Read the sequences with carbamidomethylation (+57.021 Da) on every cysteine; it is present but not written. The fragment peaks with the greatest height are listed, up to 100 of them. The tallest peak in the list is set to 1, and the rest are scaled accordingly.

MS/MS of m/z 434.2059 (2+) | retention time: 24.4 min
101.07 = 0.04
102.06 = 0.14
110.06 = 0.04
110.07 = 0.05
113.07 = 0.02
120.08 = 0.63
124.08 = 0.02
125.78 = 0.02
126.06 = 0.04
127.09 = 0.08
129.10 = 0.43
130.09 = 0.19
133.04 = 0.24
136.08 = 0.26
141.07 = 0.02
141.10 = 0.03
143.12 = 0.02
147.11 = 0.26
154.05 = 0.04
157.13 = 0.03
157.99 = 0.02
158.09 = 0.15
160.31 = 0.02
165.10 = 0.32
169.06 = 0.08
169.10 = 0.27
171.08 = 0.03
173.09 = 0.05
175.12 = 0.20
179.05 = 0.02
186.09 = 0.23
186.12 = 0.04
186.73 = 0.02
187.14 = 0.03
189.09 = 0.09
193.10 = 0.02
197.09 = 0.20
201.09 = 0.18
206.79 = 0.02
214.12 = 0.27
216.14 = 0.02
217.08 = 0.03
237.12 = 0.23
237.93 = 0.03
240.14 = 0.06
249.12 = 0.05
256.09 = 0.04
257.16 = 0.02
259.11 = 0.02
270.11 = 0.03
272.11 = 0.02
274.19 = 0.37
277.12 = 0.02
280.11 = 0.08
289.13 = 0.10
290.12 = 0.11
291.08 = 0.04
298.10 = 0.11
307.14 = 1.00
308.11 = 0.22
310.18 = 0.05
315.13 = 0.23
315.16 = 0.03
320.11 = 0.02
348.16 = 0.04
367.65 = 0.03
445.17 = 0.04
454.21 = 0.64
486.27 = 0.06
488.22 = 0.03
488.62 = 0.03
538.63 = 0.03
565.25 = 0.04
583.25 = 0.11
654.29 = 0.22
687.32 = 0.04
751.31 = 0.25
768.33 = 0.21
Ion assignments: {"y1+": 147.11, "y2+": 307.14, "y3+": 454.21, "y4+": 583.25, "y5+": 654.29, "y6+": 768.33, "b2+": 214.12, "y1-H2O+": 129.10, "y1-NH3+": 130.09, "y2-H2O+": 289.13, "y2-NH3+": 290.12, "y4-H2O+": 565.25, "y6-NH3+": 751.31, "b2-NH3+": 197.09, "a2+": 186.12, "a3+": 257.16, "int NA-CO": 158.09, "int AE-CO": 173.09, "int NA": 186.09, "int AE": 201.09, "int EF-CO": 249.12, "int EF-H2O": 259.11, "int EF": 277.12, "int FC-CO": 280.11, "int FC": 308.11, "int NAE": 315.13, "int AEF": 348.16, "immonium E": 102.06, "immonium F": 120.08, "immonium C(cam)": 133.04}
Ranked matches:
- VNAEFCK: 0.99
Modifications: only the fixed ones
Chemical formula: C37H58N10O12S
Error: +1.9 ppm
Share of listed intensity explained: 67%
Bond coverage: 6 of 6
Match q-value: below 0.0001
Source protein: Sugar ABC transporter substrate-binding protein (FUT82_05780, A0AAE6M7A2)
Measured neutral mass: 866.397 Da
Stretches of unproven order: none

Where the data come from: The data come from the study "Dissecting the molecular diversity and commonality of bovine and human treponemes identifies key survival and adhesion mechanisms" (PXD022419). The sample: material: cell pellet. Digestion: trypsin. The instrument used was Q Exactive.